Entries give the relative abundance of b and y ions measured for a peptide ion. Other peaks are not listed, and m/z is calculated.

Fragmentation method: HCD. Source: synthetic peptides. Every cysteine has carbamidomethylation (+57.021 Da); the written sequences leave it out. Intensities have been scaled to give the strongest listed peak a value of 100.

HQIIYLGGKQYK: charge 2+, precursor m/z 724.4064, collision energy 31
* (1310.747, 13) = y11
* (1301.700, 1) = b11
* (1182.688, 57) = y10
* (1138.637, 4) = b10
* (1069.604, 38) = y9
* (1010.578, 6) = b9
* (956.520, 36) = y8
* (882.483, 3) = b8
* (825.462, 4) = b7
* (793.457, 20) = y7
* (768.440, 12) = b6
* (680.373, 33) = y6
* (655.877, 13) = y11^2
* (655.356, 16) = b5
* (651.354, 7) = b11^2
* (623.351, 8) = y5
* (569.822, 8) = b10^2
* (566.330, 5) = y4
* (535.306, 2) = y9^2
* (492.293, 23) = b4
* (478.764, 2) = y8^2
* (438.235, 9) = y3
* (379.209, 43) = b3
* (310.176, 19) = y2
* (266.125, 100) = b2
* (147.113, 7) = y1

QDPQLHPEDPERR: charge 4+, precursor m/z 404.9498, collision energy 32
* (898.438, 3) = y7
* (672.342, 1) = y5
* (638.823, 3) = y10^2
* (574.794, 8) = y9^2
* (557.315, 10) = y4
* (518.252, 8) = y8^2
* (458.569, 5) = y11^3
* (449.723, 37) = y7^2
* (345.837, 1) = y8^3
* (341.146, 1) = b3
* (336.675, 4) = y5^2
* (331.220, 3) = y2
* (300.151, 6) = y7^3
* (279.161, 100) = y4^2
* (244.093, 2) = b2
* (175.119, 10) = y1
* (166.114, 8) = y2^2

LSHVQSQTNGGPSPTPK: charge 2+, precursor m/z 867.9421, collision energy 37
* (1298.634, 27) = y13
* (1170.575, 33) = y12
* (1109.533, 7) = b11
* (1083.543, 6) = y11
* (955.484, 14) = y10
* (854.437, 8) = y9
* (780.400, 6) = b7
* (767.884, 9) = y15^2
* (740.394, 19) = y8
* (683.372, 12) = y7
* (652.341, 5) = b6
* (626.351, 16) = y6
* (565.309, 11) = b5
* (442.266, 14) = y4
* (437.251, 28) = b4
* (338.182, 100) = b3
* (244.166, 66) = y2
* (147.113, 12) = y1

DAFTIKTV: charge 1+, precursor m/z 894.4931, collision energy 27
* (779.466, 8) = y7
* (777.414, 73) = b7
* (708.429, 8) = y6
* (676.366, 7) = b6
* (561.361, 13) = y5
* (548.271, 28) = b5
* (460.313, 18) = y4
* (435.187, 100) = b4
* (347.229, 79) = y3
* (334.140, 35) = b3
* (219.134, 3) = y2
* (187.071, 4) = b2

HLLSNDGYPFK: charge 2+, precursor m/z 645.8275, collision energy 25
* (1153.589, 27) = y10
* (1144.542, 6) = b10
* (1040.505, 100) = y9
* (997.474, 1) = b9
* (927.421, 29) = y8
* (900.421, 30) = b8
* (840.389, 5) = y7
* (737.358, 5) = b7
* (726.346, 2) = y6
* (680.336, 15) = b6
* (611.319, 21) = y5
* (577.298, 2) = y10^2
* (554.297, 2) = y4
* (451.266, 2) = b4
* (391.234, 42) = y3
* (364.234, 12) = b3
* (294.181, 3) = y2
* (251.150, 92) = b2
* (147.113, 6) = y1

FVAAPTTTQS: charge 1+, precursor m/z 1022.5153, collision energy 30
* (776.378, 2) = y8
* (705.341, 20) = y7
* (634.304, 100) = y6
* (587.319, 3) = b6
* (486.271, 4) = b5
* (436.204, 10) = y4
* (389.218, 11) = b4
* (335.156, 10) = y3
* (318.181, 40) = b3
* (247.144, 18) = b2

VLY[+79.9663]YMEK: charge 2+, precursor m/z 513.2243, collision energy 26
* (926.373, 51) = y6
* (813.289, 100) = y5
* (750.293, 1) = b5
* (619.253, 3) = b4
* (570.259, 10) = y4
* (463.690, 19) = y6^2
* (456.189, 7) = b3
* (407.196, 5) = y3
* (276.155, 5) = y2
* (213.160, 20) = b2
* (147.113, 6) = y1

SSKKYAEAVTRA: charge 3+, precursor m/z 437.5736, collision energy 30
* (1008.547, 2) = y9
* (880.452, 16) = y8
* (865.441, 5) = b8
* (794.404, 4) = b7
* (717.389, 14) = y7
* (665.362, 6) = b6
* (646.352, 35) = y6
* (612.341, 12) = y11^2
* (594.325, 8) = b5
* (568.825, 23) = y10^2
* (517.309, 100) = y5
* (504.777, 15) = y9^2
* (482.759, 3) = b9^2
* (446.272, 90) = y4
* (433.224, 14) = b8^2
* (431.261, 5) = b4
* (397.706, 11) = b7^2
* (347.204, 80) = y3
* (333.184, 9) = b6^2
* (303.166, 2) = b3
* (297.666, 3) = b5^2
* (259.158, 4) = y5^2
* (246.156, 5) = y2
* (223.640, 8) = y4^2
* (216.134, 6) = b4^2
* (175.071, 17) = b2

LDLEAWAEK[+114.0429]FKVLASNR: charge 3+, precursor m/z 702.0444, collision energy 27
* (1317.647, 2) = b10
* (1176.685, 2) = y9
* (1170.579, 1) = b9
* (996.021, 25) = y16^2
* (938.507, 36) = y15^2
* (934.547, 4) = y8
* (928.441, 1) = b8
* (881.965, 62) = y14^2
* (817.444, 100) = y13^2
* (799.398, 2) = b7
* (787.478, 2) = y7
* (781.926, 86) = y12^2
* (772.909, 3) = b12^2
* (728.361, 5) = b6
* (723.375, 2) = b11^2
* (688.886, 58) = y11^2
* (659.383, 14) = y6
* (653.367, 19) = y10^2
* (588.846, 8) = y9^2
* (560.315, 13) = y5
* (542.282, 8) = b5
* (471.245, 10) = b4
* (467.777, 2) = y8^2
* (447.231, 8) = y4
* (394.243, 2) = y7^2
* (376.194, 3) = y3
* (342.202, 12) = b3
* (229.118, 20) = b2
* (175.119, 1) = y1

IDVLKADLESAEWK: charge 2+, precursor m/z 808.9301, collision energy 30
* (1388.742, 4) = y12
* (1289.674, 13) = y11
* (1284.668, 16) = b12
* (1176.589, 45) = y10
* (1155.626, 4) = b11
* (1084.589, 4) = b10
* (1048.495, 78) = y9
* (997.556, 4) = b9
* (977.457, 31) = y8
* (868.514, 4) = b8
* (862.430, 16) = y7
* (755.430, 9) = b7
* (752.388, 16) = y13^2
* (749.346, 9) = y6
* (694.875, 20) = y12^2
* (645.340, 16) = y11^2
* (640.403, 15) = b6
* (620.304, 16) = y5
* (588.798, 29) = y10^2
* (569.366, 5) = b5
* (533.272, 7) = y4
* (462.235, 9) = y3
* (441.271, 15) = b4
* (333.192, 51) = y2
* (328.187, 100) = b3
* (229.118, 36) = b2
* (147.113, 22) = y1

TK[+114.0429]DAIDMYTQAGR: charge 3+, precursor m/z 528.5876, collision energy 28
* (1052.472, 5) = b8
* (941.415, 7) = y8
* (889.408, 43) = b7
* (826.388, 9) = y7
* (758.368, 49) = b6
* (695.347, 48) = y6
* (643.341, 17) = b5
* (577.263, 5) = b9^2
* (532.284, 100) = y5
* (530.257, 11) = b4
* (459.220, 5) = b3
* (445.208, 1) = b7^2
* (431.236, 37) = y4
* (379.688, 6) = b6^2
* (348.177, 8) = y6^2
* (344.193, 7) = b2
* (303.178, 23) = y3
* (266.646, 8) = y5^2
* (232.140, 9) = y2
* (230.114, 3) = b3^2
* (216.122, 1) = y4^2
* (175.119, 11) = y1

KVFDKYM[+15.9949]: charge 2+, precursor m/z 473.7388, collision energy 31
* (818.375, 41) = y6
* (781.424, 2) = b6
* (719.307, 100) = y5
* (618.361, 4) = b5
* (572.238, 28) = y4
* (490.266, 15) = b4
* (457.212, 28) = y3
* (329.117, 28) = y2
* (228.171, 9) = b2
* (166.053, 19) = y1